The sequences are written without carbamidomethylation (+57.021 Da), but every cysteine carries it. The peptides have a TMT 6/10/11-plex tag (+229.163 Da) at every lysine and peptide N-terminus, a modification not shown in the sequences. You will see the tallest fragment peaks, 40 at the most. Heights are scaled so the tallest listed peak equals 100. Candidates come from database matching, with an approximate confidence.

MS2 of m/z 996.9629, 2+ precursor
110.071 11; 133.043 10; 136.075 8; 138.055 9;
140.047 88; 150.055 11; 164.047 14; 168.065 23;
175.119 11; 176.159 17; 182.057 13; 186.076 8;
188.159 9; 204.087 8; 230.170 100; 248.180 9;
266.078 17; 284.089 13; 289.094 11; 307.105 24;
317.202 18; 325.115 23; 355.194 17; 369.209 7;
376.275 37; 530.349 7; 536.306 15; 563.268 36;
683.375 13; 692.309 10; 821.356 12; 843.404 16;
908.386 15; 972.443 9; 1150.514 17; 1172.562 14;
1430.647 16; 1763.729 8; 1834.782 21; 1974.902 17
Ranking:
- SMDEESLECFCK 99%
PTMs: only the fixed ones | Formula: C77[13C]8H135N17[15N]2O29S3 | Mass error: +3.4 ppm | Bond coverage: 10 of 11 | Protein match: Eukaryotic translation initiation factor 4 gamma 2 (NEMVEDRAFT_v1g130495, A7ST03) | Location: 166-177 | Species: Nematostella vectensis | Observed mass: 1991.911 Da | Stretches of unproven order: M2-D3
Explained peaks: y1 376.275 | y2 536.306 | y3 683.375 | y4 843.404 | y5 972.443 | y7 1172.562 | y9 1430.647 | b1 317.202 | b3 563.268 | b4 692.309 | b5 821.356 | b6 908.386 | b8 1150.514 | Imm-C(cam) 133.043 | tag ion 230.170

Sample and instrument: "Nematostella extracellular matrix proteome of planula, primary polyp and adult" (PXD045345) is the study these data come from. The sample comes from Nematostella vectensis. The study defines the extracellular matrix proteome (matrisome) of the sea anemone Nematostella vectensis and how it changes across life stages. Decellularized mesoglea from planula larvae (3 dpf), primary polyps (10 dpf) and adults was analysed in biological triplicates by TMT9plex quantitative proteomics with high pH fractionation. Recorded for this sample: material: decellularized mesoglea (extracellular matrix). Protease used: trypsin. Measurements were performed with Q Exactive as the instrument.